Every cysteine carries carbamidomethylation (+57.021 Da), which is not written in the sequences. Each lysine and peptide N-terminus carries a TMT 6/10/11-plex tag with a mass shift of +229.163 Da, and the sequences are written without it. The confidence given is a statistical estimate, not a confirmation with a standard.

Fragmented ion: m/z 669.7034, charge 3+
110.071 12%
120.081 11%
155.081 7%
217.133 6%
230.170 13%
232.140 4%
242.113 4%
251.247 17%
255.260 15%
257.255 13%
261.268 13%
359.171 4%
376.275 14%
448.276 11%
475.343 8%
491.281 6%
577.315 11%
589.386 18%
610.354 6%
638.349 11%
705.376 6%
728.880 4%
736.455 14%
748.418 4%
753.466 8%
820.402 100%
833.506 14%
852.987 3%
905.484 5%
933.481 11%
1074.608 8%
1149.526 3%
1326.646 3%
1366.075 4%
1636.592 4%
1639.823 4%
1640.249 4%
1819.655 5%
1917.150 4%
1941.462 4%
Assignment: FAEQDIPGSPFNVK
Certainty: almost certain, 99%
Chemical formula: C87[13C]8H145N19[15N]2O26
Share of listed intensity explained: 61%
Cleavages seen: 10 of 13
Protein: Calponin-homology (CH) domain-containing protein (MGAL_10B092334B, A0A8B6CEG0)
Residues: 1559-1572
Organism: Mytilus galloprovincialis
Residues whose order the peaks leave open: F1-A2, P7-S9
Assignments:
820.402 b5
589.386 y3
376.275 y1
833.506 y5
736.455 y4
230.170 tag ion
577.315 b3
448.276 b2
933.481 b6
120.081 immonium F
475.343 y2
1074.608 y8
155.081 int PG
705.376 b4
242.113 int PGS
359.171 int PFN

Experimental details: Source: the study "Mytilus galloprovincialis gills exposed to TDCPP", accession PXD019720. The analysed material came from Mytilus galloprovincialis. Conditions of this sample: run type: fraction series; material: gills; mixed conditions: control, solvent control (acetone) and TDCPP 10 µg/L at 7 and 28 days; extract: high pH reversed-phase peptide fraction; fraction: fraction 5. Proteins were cut into peptides with trypsin. The instrument in this experiment was LTQ Orbitrap Elite.